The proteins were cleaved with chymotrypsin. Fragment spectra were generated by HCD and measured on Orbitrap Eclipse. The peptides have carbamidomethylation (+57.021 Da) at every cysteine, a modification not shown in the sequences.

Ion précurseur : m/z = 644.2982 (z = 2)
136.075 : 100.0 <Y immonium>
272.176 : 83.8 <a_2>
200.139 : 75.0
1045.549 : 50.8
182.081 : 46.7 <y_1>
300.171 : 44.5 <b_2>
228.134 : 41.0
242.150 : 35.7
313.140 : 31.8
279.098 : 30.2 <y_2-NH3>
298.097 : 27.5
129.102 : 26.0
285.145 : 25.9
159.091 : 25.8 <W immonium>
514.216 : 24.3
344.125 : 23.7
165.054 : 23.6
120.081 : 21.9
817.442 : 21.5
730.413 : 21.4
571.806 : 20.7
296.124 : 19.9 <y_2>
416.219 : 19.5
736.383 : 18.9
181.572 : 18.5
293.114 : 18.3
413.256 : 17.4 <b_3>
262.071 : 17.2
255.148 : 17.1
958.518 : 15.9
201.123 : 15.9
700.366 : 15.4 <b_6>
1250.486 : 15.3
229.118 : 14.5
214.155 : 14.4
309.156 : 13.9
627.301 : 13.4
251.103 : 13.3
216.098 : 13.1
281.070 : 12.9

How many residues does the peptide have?
The peptide has 10 residues.

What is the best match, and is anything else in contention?
WILATDYENY (very strong)